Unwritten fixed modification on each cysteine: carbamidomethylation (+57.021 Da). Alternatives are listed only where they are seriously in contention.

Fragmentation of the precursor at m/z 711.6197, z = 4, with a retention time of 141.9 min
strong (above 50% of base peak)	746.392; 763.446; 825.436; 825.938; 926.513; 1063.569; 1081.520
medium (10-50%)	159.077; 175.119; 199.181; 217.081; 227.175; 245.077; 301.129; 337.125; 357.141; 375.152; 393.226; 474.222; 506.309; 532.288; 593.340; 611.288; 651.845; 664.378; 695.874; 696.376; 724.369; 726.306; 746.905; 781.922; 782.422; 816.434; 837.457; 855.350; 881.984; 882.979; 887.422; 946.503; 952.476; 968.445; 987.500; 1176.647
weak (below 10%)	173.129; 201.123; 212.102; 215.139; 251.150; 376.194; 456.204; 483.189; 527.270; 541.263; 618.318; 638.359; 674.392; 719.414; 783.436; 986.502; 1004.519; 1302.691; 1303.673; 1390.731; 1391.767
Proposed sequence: LIKDFGYDEISATDVLHYVASIFAR, 99%
PTMs: none
Chemical formula: C132H199N31O39
Bonds covered: 19 of 24
Measured neutral mass: 2842.450 Da
Residues the ladder does not order: K3-G6, F23-A24
Peak labels: y8 at 926.513, y15++ M+1 at 825.938, y9 at 1063.569, y15++ at 825.436, y7 at 763.446, y13++ at 746.392, b9 at 1081.520, a2 at 199.181, y6 at 664.378, y9++ at 532.288, y10 at 1176.647, b8 at 952.476, internal SATD at 375.152, y1 at 175.119, y4 at 506.309, internal DE at 245.077, y5 at 593.340, y3 at 393.226, y15-H2O++ at 816.434, b2 at 227.175, y12++ M+1 at 696.376, y14++ at 781.922, y17++ at 946.503, y16++ at 881.984, y12++ at 695.874, b7 at 837.457, internal HY at 301.129, internal TD at 217.081, internal SA at 159.077, y3-NH3 at 376.194, b6 at 674.392, internal IS-CO at 173.129, b9++ at 541.263, internal DFGY at 483.189, internal IS at 201.123, internal LH at 251.150, y11++ at 638.359, y12 at 1390.731

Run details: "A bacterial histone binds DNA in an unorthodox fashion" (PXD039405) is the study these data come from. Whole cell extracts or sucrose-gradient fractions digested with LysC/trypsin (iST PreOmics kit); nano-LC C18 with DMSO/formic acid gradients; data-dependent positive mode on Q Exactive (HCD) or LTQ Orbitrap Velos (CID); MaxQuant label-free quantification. Recorded for this sample: organism: Bdellovibrio bacteriovorus; material: cells; extract: whole cell extract; method: Q Exactive, HCD, 120 min gradient. The proteins underwent trypsin digestion. Acquired with HCD fragmentation.